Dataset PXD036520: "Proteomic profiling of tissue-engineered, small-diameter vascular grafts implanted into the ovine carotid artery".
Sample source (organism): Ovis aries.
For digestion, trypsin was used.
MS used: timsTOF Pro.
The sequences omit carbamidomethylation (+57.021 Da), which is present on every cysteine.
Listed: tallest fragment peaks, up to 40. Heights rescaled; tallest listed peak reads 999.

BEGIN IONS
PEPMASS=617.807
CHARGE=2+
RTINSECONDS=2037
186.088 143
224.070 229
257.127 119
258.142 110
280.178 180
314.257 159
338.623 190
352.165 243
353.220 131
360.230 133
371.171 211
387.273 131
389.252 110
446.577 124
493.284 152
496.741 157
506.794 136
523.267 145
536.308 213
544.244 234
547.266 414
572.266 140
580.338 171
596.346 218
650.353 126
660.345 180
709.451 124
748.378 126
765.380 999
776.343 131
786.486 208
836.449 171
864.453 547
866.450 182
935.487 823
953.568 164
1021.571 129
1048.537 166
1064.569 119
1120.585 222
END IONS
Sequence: [+43.0058]-AGQAVDNFIEK
Certainty: 0.80
Could also be: something unlisted (0.20)
Measured neutral mass: 1233.599 Da
Marked peaks: y4 = 536.308 | y5 +N = 650.353 | y6 +D = 765.380 | y7 +V = 864.453 | y8 +A = 935.487 | y10 +GQ = 1120.585 | b4 = 371.171 | y2-H2O = 258.142 | y9-H2O(2+) = 523.267 | internal GQA = 257.127